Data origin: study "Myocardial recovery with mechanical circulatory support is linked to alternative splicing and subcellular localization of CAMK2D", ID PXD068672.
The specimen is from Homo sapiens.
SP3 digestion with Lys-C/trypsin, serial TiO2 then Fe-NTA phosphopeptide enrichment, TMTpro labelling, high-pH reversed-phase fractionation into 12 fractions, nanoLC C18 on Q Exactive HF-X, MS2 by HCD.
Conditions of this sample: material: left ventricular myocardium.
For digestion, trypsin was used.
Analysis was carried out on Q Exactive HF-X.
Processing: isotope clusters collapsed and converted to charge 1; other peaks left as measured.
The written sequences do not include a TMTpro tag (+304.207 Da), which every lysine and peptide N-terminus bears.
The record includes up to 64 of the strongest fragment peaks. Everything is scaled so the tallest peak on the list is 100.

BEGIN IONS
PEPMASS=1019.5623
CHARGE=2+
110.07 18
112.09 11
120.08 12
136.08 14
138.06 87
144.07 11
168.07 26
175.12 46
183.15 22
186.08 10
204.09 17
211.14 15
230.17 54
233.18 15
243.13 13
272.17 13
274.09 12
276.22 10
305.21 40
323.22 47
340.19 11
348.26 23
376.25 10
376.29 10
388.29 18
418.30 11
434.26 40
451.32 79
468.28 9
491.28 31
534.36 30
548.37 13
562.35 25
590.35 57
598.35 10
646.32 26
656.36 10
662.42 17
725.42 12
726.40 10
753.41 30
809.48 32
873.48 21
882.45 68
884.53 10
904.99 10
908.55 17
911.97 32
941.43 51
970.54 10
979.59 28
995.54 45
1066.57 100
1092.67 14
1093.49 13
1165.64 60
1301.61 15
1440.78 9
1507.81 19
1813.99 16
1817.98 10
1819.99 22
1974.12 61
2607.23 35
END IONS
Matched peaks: y1 +K 451.32, y2 +M(ox) 598.35, y4 +FQ 873.48, b1 +E 434.26, b2 +G 491.28, b3 +V 590.35, b4 +Y 753.41, b5 +E 882.45, b6 +L 995.54, b7 +A 1066.57, b8 +V 1165.64, b10 +FQ 1440.78, y2-CH4SO 534.36, y3-CH4SO 662.42, y4-CH4SO 809.48, y5-CH4SO 908.55, y6-CH4SO 979.59, y7-CH4SO 1092.67, a3 562.35, a4 725.42, Imm-F 120.08, Imm-Y 136.08, whole tag 305.21
Peptide: EGVYELAVFQM(ox)K (confident)
Calculated mass: 2037.1102 Da | Precursor mass error: -0.1 ppm | Explained intensity: 47% | Bond coverage: 10 of 11 | Precursor neutral mass: 2037.110 Da | Residues whose order the peaks leave open: F9-Q10